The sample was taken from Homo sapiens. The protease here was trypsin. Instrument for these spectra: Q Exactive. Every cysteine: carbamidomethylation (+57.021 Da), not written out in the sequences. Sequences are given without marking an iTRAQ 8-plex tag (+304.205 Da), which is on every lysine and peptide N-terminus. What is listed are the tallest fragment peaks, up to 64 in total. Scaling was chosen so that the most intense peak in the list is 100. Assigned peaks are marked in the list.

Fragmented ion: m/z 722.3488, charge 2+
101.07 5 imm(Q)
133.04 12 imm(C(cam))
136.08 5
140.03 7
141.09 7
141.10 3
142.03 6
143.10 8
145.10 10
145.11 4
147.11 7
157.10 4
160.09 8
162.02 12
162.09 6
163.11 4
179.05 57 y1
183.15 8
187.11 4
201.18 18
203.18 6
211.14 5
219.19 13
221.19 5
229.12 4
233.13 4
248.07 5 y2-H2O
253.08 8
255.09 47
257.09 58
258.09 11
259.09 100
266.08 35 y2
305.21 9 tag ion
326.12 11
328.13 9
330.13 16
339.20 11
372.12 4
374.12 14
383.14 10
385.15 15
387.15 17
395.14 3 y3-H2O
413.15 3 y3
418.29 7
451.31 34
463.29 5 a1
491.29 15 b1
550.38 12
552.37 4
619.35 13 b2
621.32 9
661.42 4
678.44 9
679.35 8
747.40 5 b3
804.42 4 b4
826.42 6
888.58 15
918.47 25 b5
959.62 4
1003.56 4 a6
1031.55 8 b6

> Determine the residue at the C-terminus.
Cysteine, i.e. C.

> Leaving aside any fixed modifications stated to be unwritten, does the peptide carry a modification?
No.

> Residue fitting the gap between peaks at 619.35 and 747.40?
Gap 128.05: glutamine (Q), residue mass 128.06.

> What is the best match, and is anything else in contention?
{"WQQGNIFSC": 0.99}

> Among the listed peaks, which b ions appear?
b1, b2, b3, b4, b5 and b6.

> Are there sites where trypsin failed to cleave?
None present.